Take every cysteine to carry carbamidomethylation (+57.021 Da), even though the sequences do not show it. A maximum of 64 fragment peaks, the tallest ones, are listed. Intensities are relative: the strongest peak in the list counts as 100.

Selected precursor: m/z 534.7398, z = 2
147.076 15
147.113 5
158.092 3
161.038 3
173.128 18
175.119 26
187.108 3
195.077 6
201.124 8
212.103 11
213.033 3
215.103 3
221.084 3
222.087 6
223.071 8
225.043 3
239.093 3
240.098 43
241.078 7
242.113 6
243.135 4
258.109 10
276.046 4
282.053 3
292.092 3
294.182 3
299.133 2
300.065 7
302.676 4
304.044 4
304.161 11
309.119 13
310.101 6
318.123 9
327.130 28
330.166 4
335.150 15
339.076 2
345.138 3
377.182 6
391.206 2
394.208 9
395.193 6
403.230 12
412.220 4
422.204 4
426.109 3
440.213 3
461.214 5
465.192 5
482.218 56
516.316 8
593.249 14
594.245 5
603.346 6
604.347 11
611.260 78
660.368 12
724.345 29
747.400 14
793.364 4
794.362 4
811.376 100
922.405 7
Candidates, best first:
* EQSLEFCR	99%
Mods: only the fixed ones; Error: -5.2 ppm; Matched intensity: 66%; Cleavages seen: 6 of 7; Taxon: Mus musculus; Observed mass: 1067.465 Da
Peak labels:
175.119 → y1+
335.150 → y2+
482.218 → y3+
611.260 → y4+
724.345 → y5+
811.376 → y6+
258.109 → b2+
345.138 → b3+
158.092 → y1-NH3+
318.123 → y2-NH3+
465.192 → y3-NH3+
593.249 → y4-H2O+
793.364 → y6-H2O+
922.405 → y7-NH3+
461.214 → y7-H2O++
240.098 → b2-H2O+
327.130 → b3-H2O+
440.213 → b4-H2O+
173.128 → internal SL-CO
201.124 → internal SL
243.135 → internal LE
330.166 → internal SLE
794.362 → y6-H2O+ M+1

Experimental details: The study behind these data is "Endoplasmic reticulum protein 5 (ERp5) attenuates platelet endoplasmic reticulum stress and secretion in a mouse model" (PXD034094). organism=Mus musculus. Sample conditions: genotype: wild type; material: platelet releasate; treatment: thrombin 0.5 U/ml; time: 5 min; sex: male. The proteins underwent trypsin digestion. The instrument in this experiment was Q Exactive HF; ions were fragmented by HCD.